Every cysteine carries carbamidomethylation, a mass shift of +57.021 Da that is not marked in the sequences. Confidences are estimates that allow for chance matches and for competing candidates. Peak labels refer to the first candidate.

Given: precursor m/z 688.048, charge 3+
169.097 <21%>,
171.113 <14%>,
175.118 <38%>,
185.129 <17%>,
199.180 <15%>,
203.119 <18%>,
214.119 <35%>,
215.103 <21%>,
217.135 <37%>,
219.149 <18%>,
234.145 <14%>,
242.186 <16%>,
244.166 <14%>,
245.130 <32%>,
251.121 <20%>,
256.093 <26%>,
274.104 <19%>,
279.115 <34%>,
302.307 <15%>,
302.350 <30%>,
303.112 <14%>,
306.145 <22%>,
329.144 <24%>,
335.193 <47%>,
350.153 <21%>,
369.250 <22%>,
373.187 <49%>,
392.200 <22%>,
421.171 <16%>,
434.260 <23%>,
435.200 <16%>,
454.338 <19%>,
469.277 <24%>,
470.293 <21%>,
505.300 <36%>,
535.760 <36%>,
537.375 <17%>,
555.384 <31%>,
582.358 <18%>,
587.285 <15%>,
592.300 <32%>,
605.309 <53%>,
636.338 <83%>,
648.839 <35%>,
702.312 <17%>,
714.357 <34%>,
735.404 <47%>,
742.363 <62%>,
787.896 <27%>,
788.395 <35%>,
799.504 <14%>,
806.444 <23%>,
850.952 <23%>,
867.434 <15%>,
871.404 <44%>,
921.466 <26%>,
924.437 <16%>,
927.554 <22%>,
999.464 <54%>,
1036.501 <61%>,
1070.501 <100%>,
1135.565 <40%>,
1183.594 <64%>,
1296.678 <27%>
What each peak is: y2 +SK (234.145), y3 +T (335.193), y4 +V (434.260), y5 +A (505.300), y6 +M (636.338), y7 +V (735.404), y8 +A (806.444), y9 +D (921.466), y10 +D (1036.501), y11 +V (1135.565), b2 +LK (242.186), b4 +VL (454.338), b5 +T (555.384), b7 +PF (799.504), b8 +Q (927.554), b5-H2O (537.375), internal PFQ (373.187), internal PFQVD (587.285), internal PFQVDD (702.312)
Top hit: LKVLTPFQVDDAVMAVTSK
Conf.: very strong
Formula: C93H156N22O28S | Theoretical neutral mass: 2061.1180 Da | Explained intensity: 32% | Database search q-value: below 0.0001 | Measured neutral mass: 2061.122 Da | Order not fixed by the main ion series: L1-K2, V3-L4, P6-F7, S18-K19
Probably co-isolated: GGVDSAFMLLAQEHGLMER, 3+, precursor 687.67. Ions: y1 (175.118), b3 (214.119), b4 (329.144), y3 (435.200), y5 (605.309), y6 (742.363), y7 (871.404), y8 (999.464), y9 (1070.501), y10 (1183.594), y11 (1296.678)

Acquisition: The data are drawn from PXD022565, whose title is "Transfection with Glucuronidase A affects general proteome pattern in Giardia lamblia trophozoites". This sample is of Giardia duodenalis assemblage B origin. Cleaved with trypsin. The fragmentation method was HCD, and the measurements were made on Q Exactive HF.